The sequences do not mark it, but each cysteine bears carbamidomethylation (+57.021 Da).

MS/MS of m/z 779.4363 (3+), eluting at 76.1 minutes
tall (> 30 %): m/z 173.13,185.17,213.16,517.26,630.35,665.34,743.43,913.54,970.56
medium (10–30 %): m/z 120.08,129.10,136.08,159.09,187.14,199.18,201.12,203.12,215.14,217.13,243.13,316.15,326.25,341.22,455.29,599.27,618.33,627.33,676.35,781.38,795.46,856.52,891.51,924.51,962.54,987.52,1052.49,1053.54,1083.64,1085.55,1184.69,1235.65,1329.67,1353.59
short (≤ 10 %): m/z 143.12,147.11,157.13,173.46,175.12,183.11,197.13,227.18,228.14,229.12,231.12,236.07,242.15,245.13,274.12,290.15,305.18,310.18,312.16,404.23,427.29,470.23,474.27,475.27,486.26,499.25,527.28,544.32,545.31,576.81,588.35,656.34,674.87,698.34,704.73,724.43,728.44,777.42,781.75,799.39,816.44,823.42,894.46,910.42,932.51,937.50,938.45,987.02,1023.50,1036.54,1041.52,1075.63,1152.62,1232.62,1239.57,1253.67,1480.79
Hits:
1) VLIEPTAAEEVTLGGIIIPDSAK, probability 99%
Modified residues: none
Precursor error: -0.7 ppm
Matched intensity: 58%
Cleavages seen: 17 of 22
Precursor neutral mass: 2335.287 Da
Interpreted peaks:
y(1)	147.11
y(3)	305.18
y(5)	517.26
y(6)	630.35
y(7)	743.43
y(8)	856.52
y(9)	913.54
y(10)	970.56
y(11)	1083.64
y(12)	1184.69
b(2)	213.16
b(3)	326.25
b(4)	455.29
b(7)	724.43
b(8)	795.46
b(9)	924.51
b(10)	1053.54
b(11)	1152.62
b(12)	1253.67
b(15)	1480.79
y(1)-H2O	129.10
y(2)-NH3	201.12
y(5)-H2O	499.25
y(19)-H2O^2	932.51
b(12)-H2O	1235.65
a(2)	185.17
a(4)	427.29
internal-TL-CO	187.14
internal-TL-H2O	197.13
internal-LI-CO	199.18
internal-TL	215.14
internal-LI	227.18
internal-LGG	228.14
internal-EV	229.12
internal-IE	243.13
internal-LGGI	341.22
internal-PTAAE	470.23
internal-PTAAEE	599.27

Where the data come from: Conditions of this sample: organism: mouse cecal microbiota; treatment: 100% U-13C glucose labelling; medium: deoxygenated M9 medium with 0.3 g/L sodium thioglycolate; setting: anaerobic incubation. Digestion enzyme: trypsin. MS2 spectra: HCD, acquired on Orbitrap Fusion Lumos.